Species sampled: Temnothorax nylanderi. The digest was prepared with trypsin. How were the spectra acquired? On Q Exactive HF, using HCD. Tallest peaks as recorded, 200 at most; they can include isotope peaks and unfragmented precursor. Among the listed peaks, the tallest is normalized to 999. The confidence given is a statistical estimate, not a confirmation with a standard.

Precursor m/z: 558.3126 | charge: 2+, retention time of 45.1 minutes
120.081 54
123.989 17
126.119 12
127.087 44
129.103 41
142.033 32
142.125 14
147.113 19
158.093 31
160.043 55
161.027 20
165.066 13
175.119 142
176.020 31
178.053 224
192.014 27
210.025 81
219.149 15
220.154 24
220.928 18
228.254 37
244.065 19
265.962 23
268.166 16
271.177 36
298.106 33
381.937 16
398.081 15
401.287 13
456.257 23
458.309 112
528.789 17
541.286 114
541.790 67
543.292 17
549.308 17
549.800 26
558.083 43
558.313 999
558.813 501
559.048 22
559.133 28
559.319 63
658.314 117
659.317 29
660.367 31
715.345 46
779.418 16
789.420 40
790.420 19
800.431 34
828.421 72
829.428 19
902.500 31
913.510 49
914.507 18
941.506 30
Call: (+57.02)-RLESDGLLR (0.85); or anything else (0.15)
Modifications: carbamidomethylation on the N-terminus
Chemical formula: C46H82N16O16
Theoretical neutral mass: 1114.6095 Da
Matched intensity: 68%
Neutral mass: 1114.611 Da
Fragment assignments: 175.119 y1, 401.287 y3, 458.309 y4, 660.367 y6, 789.420 y7, 902.500 y8, 456.257 b3, 543.292 b4, 658.314 b5, 715.345 b6, 828.421 b7, 941.506 b8, 158.093 y1-NH3, 271.177 y2-NH3, 800.431 a7, 913.510 a8, 549.308 precursor-H2O 2+, 549.800 precursor-NH3 2+, 558.313 precursor 2+, 558.813 precursor 2+ isotope, 559.319 precursor 2+ 2nd isotope, 659.317 b5 isotope, 790.420 y7 isotope, 829.428 b7 isotope, 914.507 a8 isotope